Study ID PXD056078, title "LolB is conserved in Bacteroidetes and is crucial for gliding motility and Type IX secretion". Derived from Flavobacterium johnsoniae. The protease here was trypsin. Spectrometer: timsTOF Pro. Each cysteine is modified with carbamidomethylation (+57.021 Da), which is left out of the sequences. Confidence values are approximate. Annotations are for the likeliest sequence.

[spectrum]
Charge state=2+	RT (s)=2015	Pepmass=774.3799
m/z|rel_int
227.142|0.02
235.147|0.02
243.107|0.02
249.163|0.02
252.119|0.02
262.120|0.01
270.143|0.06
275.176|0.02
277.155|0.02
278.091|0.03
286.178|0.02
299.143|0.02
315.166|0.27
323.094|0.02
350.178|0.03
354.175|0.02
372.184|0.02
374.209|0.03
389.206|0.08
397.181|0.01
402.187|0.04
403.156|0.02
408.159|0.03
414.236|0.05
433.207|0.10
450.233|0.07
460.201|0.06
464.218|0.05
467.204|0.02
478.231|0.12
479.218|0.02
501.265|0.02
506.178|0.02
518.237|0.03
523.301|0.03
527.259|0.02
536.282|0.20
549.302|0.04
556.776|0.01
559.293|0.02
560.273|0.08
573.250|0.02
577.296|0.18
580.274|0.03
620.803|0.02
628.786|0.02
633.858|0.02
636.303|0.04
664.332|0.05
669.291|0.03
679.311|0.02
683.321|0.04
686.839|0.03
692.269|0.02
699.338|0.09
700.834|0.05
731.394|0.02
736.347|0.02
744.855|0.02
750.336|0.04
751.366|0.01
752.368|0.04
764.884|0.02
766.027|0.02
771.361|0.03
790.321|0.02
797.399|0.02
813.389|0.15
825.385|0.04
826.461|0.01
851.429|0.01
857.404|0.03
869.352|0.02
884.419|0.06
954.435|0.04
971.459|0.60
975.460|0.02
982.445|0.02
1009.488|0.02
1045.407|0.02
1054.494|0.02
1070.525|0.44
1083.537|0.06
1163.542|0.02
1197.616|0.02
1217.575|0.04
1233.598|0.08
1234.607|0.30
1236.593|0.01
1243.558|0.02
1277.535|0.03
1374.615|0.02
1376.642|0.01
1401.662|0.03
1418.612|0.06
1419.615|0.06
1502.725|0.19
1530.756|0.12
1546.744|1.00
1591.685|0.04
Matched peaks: y8 971.46; y9 1070.53; b3 315.17; y4 536.28; b5 577.30; y6 813.39; b4 478.23; y5 699.34; y10 1233.60; b5-NH3 560.27; a4 450.23; y7 884.42; b6 664.33; y8-NH3 954.44; a5 549.30; b12 1401.66; y9-NH3 2+ 527.26; y3-NH3 372.18; b5-H2O 559.29; y2 275.18
Possible sequences:
1) SNIYVSANYFNQK (prob. 0.99)
Mods: none; Precursor error: +2.4 ppm; Bonds covered: 9 of 12; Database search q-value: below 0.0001; Protein: TonB-linked outer membrane protein, SusC/RagA family (SAMN05444388_1266, A0A1M5W982); Observed mass: 1546.745 Da